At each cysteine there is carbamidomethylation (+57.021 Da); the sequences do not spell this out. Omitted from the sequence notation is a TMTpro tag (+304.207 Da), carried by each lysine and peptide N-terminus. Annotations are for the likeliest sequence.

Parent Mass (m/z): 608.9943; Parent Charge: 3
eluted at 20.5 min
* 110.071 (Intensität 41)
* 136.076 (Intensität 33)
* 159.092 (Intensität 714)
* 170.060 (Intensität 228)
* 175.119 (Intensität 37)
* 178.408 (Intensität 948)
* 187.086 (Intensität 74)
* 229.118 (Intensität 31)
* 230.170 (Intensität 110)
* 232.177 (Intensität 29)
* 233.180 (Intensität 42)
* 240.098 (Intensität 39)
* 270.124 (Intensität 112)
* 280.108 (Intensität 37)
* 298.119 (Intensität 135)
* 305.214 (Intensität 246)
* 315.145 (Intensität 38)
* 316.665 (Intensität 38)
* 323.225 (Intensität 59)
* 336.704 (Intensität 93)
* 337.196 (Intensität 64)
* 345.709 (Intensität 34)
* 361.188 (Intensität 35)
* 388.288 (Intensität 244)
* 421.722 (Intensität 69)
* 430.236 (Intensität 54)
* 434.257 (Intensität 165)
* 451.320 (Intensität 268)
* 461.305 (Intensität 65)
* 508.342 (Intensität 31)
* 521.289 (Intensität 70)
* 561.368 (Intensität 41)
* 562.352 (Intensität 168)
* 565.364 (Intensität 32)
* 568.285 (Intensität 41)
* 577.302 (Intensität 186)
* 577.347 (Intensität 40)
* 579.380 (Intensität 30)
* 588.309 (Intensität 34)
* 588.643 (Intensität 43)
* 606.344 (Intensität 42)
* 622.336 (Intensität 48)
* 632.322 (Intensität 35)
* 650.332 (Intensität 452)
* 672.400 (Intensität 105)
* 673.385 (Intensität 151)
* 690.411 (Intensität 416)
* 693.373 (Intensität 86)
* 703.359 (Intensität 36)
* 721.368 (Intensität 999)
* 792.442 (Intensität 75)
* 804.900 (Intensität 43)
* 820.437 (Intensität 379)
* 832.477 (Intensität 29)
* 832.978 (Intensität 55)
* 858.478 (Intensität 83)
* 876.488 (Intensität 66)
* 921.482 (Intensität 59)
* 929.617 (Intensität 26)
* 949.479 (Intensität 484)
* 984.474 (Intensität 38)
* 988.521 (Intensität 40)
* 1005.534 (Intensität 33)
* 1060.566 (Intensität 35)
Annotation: y1 451.32 | y2 579.38 | y3 690.41 | y3^2 345.71 | y4 876.49 | y5 1005.53 | b1 434.26 | b2 521.29 | b3 650.33 | b4 721.37 | b5 820.44 | b6 949.48 | y2-18 561.37 | y2-17 562.35 | y3-18 672.40 | y3-17 673.39 | y3-17^2 337.20 | y4-18 858.48 | y4-17^2 430.24 | b3-18 632.32 | b4-18 703.36 | a3 622.34 | a4 693.37 | a5 792.44 | a6 921.48 | internal VE 229.12 | internal Q[Ammonia-loss]Q 240.10 | internal WQ[Ammonia-loss]-28 270.12 | internal WQ[Ammonia-loss] 298.12 | immonium W 159.09 | intact tag 305.21
Proposed peptides: {"ESEAVEWQ[Ammonia-loss]QK": "75%"}

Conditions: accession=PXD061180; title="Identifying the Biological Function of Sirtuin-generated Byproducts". In terms of species, the sample is from Homo sapiens. Sample conditions: strain: HCT116; material: cell lysate; extract: soluble fraction after 48-58 °C heat gradient; multiplexed treatments: water control, O-acetyl-ADP-ribose, ADP-ribose, nicotinamide, NAD, AMP (1 mM each). Proteolytic enzyme: trypsin. Instrument = Orbitrap Fusion Lumos; fragmentation = HCD.